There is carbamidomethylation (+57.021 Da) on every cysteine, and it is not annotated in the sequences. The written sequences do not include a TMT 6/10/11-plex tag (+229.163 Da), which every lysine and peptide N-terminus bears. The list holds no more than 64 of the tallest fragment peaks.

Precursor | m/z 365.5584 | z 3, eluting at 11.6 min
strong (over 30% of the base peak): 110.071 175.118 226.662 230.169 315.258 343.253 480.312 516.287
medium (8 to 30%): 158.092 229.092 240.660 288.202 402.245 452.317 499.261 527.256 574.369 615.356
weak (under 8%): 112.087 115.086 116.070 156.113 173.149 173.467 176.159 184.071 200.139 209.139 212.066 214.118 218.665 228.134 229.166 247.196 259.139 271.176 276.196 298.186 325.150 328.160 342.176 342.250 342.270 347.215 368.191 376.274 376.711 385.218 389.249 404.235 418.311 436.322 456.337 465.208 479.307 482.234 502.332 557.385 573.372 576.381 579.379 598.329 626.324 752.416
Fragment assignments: y1 +R at 175.118; y2 +L at 288.202; y3 +N at 402.245; y4 +N at 516.287; y5 +V at 615.356; y6 +H at 752.416; y6++ at 376.711; b1 +I at 343.253; b2 +H at 480.312; b2++ at 240.660; b3 +V at 579.379; b4++ +N at 347.215; b5++ +N at 404.235; y1-NH3 at 158.092; y2-NH3 at 271.176; y3-NH3 at 385.218; y4-NH3 at 499.261; y5-NH3 at 598.329; a1 at 315.258; a2 at 452.317; int NL-CO at 200.139; int VN at 214.118; int NL at 228.134; int NN at 229.092; int VNN at 328.160; int NNL at 342.176; Imm-H at 110.071; Imm-R-NH3 at 112.087; cleaved tag at 230.169
Candidate peptides:
#1 IHVNNLR (confidence 0.99)
Theoretical neutral mass: 1093.6559 Da
Explained intensity: 79%
Cleavages seen: 6 of 6
Source protein: ABC transporter domain-containing protein (CTHT_0043490, G0S8U8)
Protein positions: 698-704
Neutral mass: 1093.653 Da

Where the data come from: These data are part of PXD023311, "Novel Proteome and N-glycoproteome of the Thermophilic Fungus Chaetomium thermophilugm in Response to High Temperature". This sample is of Thermochaetoides thermophila origin. Conditions of this sample: strain: CGMCC 3.17990; material: mycelium; medium: CCM medium; time: 3 days growth; temperature: 30, 50 and 55 °C mixed in one TMT set; fraction: 7. Protein cleavage by trypsin. Instrument used: Q Exactive Plus. Fragmentation used: HCD.